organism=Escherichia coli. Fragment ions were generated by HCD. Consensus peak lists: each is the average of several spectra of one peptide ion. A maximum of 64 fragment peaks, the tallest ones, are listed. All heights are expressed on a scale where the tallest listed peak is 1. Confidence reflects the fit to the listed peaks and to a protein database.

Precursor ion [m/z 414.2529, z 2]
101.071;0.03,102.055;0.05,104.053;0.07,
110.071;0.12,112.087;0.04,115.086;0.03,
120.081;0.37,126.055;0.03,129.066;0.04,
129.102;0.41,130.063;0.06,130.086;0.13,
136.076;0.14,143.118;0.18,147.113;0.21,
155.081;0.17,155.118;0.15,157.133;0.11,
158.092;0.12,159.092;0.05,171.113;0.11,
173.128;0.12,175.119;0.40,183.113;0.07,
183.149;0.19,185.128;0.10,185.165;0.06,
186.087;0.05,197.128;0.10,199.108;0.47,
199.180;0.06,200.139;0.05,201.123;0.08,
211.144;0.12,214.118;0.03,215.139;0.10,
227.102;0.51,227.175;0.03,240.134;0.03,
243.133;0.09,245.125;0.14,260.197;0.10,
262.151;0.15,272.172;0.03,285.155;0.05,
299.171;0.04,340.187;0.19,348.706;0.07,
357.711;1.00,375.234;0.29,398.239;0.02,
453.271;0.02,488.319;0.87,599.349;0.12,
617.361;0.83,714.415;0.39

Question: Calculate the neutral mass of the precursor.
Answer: 826.491 Da, i.e. (m/z − 1.00728) × 2.

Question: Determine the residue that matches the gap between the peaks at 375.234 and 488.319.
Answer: The gap equals 113.085 and corresponds to leucine or isoleucine (L/I), which has a residue mass of 113.084.

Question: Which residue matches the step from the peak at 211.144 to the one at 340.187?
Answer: Measured gap 129.043 versus residue mass 129.043: a match to glutamate (E).

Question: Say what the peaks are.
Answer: 102.055 E immonium | 112.087 R-NH3 immonium | 158.092 y1-NH3 | 173.128 LS-CO internal | 175.119 y1 | 183.113 LS-H2O internal | 183.149 a2 | 199.108 PE-CO internal | 199.180 LL-CO internal | 201.123 LS internal | 211.144 b2 | 215.139 EL-CO internal | 227.102 PE internal | 227.175 LL internal | 243.133 EL internal | 245.125 y2-NH3 | 262.151 y2 | 340.187 b3 | 348.706 y6-H2O(2+) | 357.711 y6(2+) | 375.234 y3 | 453.271 b4 | 488.319 y4 | 599.349 y5-H2O | 617.361 y5 | 714.415 y6

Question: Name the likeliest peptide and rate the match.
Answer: LPELLSR - 99%

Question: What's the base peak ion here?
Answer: m/z 357.711 represents y6(2+), namely the last 6 residues (PELLSR), charge 2+.